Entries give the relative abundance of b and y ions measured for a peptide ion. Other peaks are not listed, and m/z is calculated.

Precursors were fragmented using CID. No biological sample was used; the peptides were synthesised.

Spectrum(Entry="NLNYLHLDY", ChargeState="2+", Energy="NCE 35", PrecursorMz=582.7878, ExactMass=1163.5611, peaks=[(182.0812, 10, "y1"), (228.1343, 31, "b2"), (297.1081, 6, "y2"), (342.1772, 7, "b3"), (410.1922, 3, "y3"), (469.2243, 3, "y7^2"), (492.2509, 28, "b8^2"), (505.2405, 15, "b4"), (525.7664, 12, "y8^2"), (547.2511, 19, "y4"), (618.3246, 7, "b5"), (660.3351, 26, "y5"), (755.3835, 7, "b6"), (823.3985, 30, "y6"), (868.4676, 8, "b7"), (937.4414, 100, "y7"), (983.4945, 32, "b8")])

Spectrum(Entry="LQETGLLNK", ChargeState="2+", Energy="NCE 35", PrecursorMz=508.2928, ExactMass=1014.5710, peaks=[(147.1128, 4, "y1"), (242.1499, 40, "b2"), (244.1656, 4, "y4^2"), (261.1557, 10, "y2"), (371.1925, 13, "b3"), (374.2398, 13, "y3"), (451.7507, 23, "y8^2"), (472.2402, 11, "b4"), (487.3239, 13, "y4"), (529.2617, 3, "b5"), (544.3453, 15, "y5"), (642.3457, 7, "b6"), (645.3930, 24, "y6"), (755.4298, 9, "b7"), (774.4356, 100, "y7"), (869.4727, 10, "b8"), (902.4942, 3, "y8")])

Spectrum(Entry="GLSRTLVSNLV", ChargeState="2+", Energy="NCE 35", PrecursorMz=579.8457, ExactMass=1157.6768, peaks=[(231.1703, 4, "y2"), (314.6925, 7, "b6^2"), (345.2133, 1, "y3"), (414.2459, 6, "b4"), (432.2453, 13, "y4"), (451.2769, 1, "y8^2"), (464.7642, 10, "b9^2"), (494.7929, 3, "y9^2"), (515.2936, 3, "b5"), (521.3062, 100, "b10^2"), (531.3137, 9, "y5"), (551.3350, 13, "y10^2"), (628.3777, 9, "b6"), (644.3978, 1, "y6"), (727.4461, 39, "b7"), (745.4454, 3, "y7"), (814.4781, 6, "b8"), (901.5466, 3, "y8"), (928.5211, 10, "b9"), (1041.6051, 2, "b10")])

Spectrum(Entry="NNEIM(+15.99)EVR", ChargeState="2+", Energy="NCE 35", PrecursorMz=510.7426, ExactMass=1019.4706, peaks=[(175.1190, 18, "y1"), (229.0931, 39, "b2"), (274.1874, 21, "y2"), (358.1357, 53, "b3"), (403.2299, 26, "y3"), (453.7211, 42, "y7^2"), (471.2198, 28, "b4"), (550.2654, 78, "y4"), (618.2552, 8, "b5"), (663.3494, 100, "y5"), (747.2978, 12, "b6"), (792.3920, 78, "y6"), (846.3662, 14, "b7"), (906.4349, 3, "y7")])